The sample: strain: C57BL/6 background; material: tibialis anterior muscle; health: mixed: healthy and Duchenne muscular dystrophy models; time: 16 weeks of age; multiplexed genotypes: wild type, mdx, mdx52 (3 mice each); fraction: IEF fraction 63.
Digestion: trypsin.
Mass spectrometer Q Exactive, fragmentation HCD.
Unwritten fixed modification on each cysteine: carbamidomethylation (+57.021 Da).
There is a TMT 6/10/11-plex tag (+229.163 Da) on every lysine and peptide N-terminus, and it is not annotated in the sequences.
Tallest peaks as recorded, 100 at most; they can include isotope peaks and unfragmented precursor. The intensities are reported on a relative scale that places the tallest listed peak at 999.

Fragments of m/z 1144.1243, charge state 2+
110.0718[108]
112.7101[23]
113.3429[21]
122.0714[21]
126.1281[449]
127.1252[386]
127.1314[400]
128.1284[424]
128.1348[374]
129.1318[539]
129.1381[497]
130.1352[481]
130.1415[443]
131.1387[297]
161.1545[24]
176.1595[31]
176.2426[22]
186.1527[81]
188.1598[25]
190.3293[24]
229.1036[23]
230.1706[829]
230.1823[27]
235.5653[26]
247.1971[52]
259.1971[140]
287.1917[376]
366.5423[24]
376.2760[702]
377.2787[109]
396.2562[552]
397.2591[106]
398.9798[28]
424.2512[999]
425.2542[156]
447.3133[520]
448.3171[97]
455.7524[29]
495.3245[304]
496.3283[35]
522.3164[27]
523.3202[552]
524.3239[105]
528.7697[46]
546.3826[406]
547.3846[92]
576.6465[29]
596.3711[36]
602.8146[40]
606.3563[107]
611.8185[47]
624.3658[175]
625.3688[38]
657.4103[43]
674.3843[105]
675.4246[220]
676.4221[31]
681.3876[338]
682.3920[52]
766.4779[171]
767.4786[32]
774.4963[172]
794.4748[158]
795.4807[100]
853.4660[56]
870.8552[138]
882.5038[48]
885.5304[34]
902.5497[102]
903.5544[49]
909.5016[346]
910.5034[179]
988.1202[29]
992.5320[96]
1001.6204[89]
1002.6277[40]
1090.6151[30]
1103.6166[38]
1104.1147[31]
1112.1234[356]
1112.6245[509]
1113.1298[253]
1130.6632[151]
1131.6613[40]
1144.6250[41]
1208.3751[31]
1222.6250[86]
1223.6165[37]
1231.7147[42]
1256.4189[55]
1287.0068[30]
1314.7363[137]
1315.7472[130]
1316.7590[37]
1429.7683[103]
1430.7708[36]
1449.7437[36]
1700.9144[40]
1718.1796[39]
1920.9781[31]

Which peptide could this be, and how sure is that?
* GHVTGIDM[Oxidation]TEVQVEVAK (confidence 0.99)

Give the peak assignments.
110.0718 imm. H, 126.1281 reporter, 127.1252 reporter, 127.1314 reporter, 128.1284 reporter, 128.1348 reporter, 129.1318 reporter, 129.1381 reporter, 130.1352 reporter, 130.1415 reporter, 131.1387 reporter, 230.1706 cleaved tag, 259.1971 a1, 287.1917 b1, 376.2760 y1, 377.2787 y1 iso1, 396.2562 a2, 397.2591 a2 iso1, 424.2512 b2, 425.2542 b2 iso1, 447.3133 y2, 448.3171 y2 iso1, 495.3245 a3, 496.3283 a3 iso1, 523.3202 b3, 524.3239 b3 iso1, 528.7697 b8²⁺, 546.3826 y3, 547.3846 y3 iso1, 596.3711 a4, 606.3563 b4-H2O, 624.3658 b4, 625.3688 b4 iso1, 657.4103 y4-H2O, 675.4246 y4, 676.4221 y4 iso1, 681.3876 b5, 682.3920 b5 iso1, 766.4779 a6, 767.4786 a6 iso1, 774.4963 y5, 794.4748 b6, 795.4807 b6 iso1, 885.5304 y6-NH3, 902.5497 y6, 903.5544 y6 iso1, 909.5016 b7, 910.5034 b7 iso1, 992.5320 b8-CH4SO, 1001.6204 y7, 1002.6277 y7 iso1, 1112.1234 precursor-CH4SO²⁺, 1112.6245 precursor-CH4SO²⁺ iso1, 1113.1298 precursor-CH4SO²⁺ iso2, 1130.6632 y8, 1131.6613 y8 iso1, 1222.6250 b10-CH4SO, 1231.7147 y9, 1429.7683 y11-CH4SO, 1430.7708 y11-CH4SO iso1

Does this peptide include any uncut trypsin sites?
No site was missed.